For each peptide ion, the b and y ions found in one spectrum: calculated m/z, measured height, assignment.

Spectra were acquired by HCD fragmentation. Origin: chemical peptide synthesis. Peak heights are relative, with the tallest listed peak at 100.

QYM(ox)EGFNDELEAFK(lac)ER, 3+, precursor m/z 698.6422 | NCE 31
175.119 52 y1
252.642 2 y3^2
292.129 5 b2
304.162 27 y2
326.177 16 y4^2
361.695 1 y5^2
439.165 14 b3
504.278 47 y3
547.280 5 y8^2
568.207 7 b4
625.229 13 b5
651.346 70 y4
722.383 100 y5
772.297 14 b6
851.426 99 y6
886.340 6 b7
960.404 1 b15^2
964.510 38 y7
1001.367 8 b8
1093.552 6 y8
1130.410 12 b9
1208.579 2 y9
1243.494 2 b10
1469.691 2 y11
1526.712 1 y12

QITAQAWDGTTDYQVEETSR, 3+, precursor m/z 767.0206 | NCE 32
175.119 71 y1
182.103 4 y3^2
242.150 19 b2
343.198 12 b3
360.680 1 y6^2
363.199 32 y3
414.235 19 b4
492.241 56 y4
542.293 10 b5
613.330 12 b6
614.278 19 y10^2
621.284 100 y5
720.352 56 y6
799.410 14 b7
848.411 43 y7
879.384 10 y15^2
914.437 2 b8
971.458 4 b9
1011.474 28 y8
1126.501 22 y9
1173.553 10 b11
1227.549 25 y10
1288.580 3 b12
1385.618 11 y12

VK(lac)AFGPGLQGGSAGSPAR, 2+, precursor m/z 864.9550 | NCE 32
175.119 11 y1
246.156 1 y2
300.192 100 b2
343.209 25 y3
371.229 97 b3
380.191 1 y9^2
430.241 9 y4
444.220 2 y10^2
487.262 11 y5
518.297 7 b4
558.299 11 y6
575.319 7 b5
577.799 36 y13^2
606.310 16 y14^2
645.331 7 y7
650.338 1 b14^2
672.372 1 b6
679.844 7 y15^2
702.353 11 y8
715.363 5 y16^2
729.393 2 b7
742.381 1 b16^2
759.374 57 y9
815.421 3 y17^2
842.477 3 b8
887.433 47 y10
970.536 1 b9
1000.517 13 y11
1027.557 1 b10
1057.538 9 y12
1084.579 1 b11
1154.591 69 y13
1211.613 67 y14
1358.681 41 y15
1386.701 1 b15
1429.718 51 y16
1629.834 1 y17

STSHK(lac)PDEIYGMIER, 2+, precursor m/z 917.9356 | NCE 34
175.119 19 y1
304.162 2 y2
413.178 23 b4
605.308 3 y5
613.294 20 b5
768.371 5 y6
881.455 6 y7
1010.498 15 y8
1125.525 5 y9
1222.577 100 y10
1422.693 14 y11

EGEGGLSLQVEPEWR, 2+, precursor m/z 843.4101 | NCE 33
175.119 64 y1
187.071 18 b2
361.198 47 y2
587.294 87 y4
716.336 49 y5
815.405 39 y6
943.463 58 y7
1056.547 49 y8
1143.579 100 y9
1256.663 19 y10
1313.685 16 y11
1370.706 22 y12

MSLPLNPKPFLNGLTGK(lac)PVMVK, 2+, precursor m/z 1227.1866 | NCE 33
147.113 17 y1
246.181 9 y2
377.222 24 y3
476.290 2 y4
542.301 11 b5
573.343 96 y5
753.396 2 b7
773.459 8 y6
786.945 9 y14^2
830.480 19 y7
931.528 29 y8
1044.612 4 y9
1101.634 19 y10
1215.677 24 y11
1328.761 12 y12
1475.829 5 y13
1572.882 100 y14

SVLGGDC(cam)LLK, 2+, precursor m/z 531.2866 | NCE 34
147.113 31 y1
187.108 49 b2
260.197 9 y2
300.192 5 b3
357.213 3 b4
373.281 4 y3
438.236 5 y8^2
533.312 11 y4
648.339 4 y5
705.360 18 y6
762.381 100 y7
875.466 86 y8